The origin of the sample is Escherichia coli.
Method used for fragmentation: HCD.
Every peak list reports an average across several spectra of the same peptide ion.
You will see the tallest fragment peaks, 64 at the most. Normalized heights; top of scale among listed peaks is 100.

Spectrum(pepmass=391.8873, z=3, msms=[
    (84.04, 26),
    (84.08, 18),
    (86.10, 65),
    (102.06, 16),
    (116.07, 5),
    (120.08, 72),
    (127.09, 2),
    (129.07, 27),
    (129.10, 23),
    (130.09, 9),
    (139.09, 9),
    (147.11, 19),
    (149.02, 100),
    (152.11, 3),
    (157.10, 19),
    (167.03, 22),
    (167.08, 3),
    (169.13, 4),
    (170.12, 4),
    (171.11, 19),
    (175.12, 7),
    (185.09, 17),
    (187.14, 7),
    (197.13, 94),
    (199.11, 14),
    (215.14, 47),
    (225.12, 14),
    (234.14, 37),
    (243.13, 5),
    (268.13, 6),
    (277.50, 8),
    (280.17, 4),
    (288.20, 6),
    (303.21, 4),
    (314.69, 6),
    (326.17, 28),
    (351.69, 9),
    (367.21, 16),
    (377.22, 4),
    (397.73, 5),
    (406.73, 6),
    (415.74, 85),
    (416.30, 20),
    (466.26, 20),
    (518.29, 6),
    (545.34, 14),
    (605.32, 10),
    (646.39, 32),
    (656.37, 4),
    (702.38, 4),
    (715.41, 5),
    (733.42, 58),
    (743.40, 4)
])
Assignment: EITPSTELRK
How sure: very strong
Modifications: none
Calculated mass: 1172.6401 Da
Bonds covered: 8 of 9
Source protein: Uncharacterized protein YeaO (yeaO, P76243)
Taxon: Escherichia coli
Stretches of unproven order: E1-I2
Fragment annotation: 147.11 (y_1) | 303.21 (y_2) | 416.30 (y_3) | 545.34 (y_4) | 646.39 (y_5) | 733.42 (y_6) | 367.21 (y_6^2) | 415.74 (y_7^2) | 277.50 (y_7^3) | 466.26 (y_8^2) | 243.13 (b_2) | 129.10 (y_1-H2O) | 130.09 (y_1-NH3) | 314.69 (y_5-H2O^2) | 715.41 (y_6-H2O) | 406.73 (y_7-H2O^2) | 225.12 (b_2-H2O) | 326.17 (b_3-H2O) | 102.06 (a_1) | 215.14 (a_2) | 157.10 (int PS-CO) | 167.08 (int PS-H2O) | 171.11 (int TP-CO) | 185.09 (int PS) | 199.11 (int TP) | 84.04 (E-H2O immonium) | 84.08 (K-NH3 immonium) | 86.10 (L/I immonium)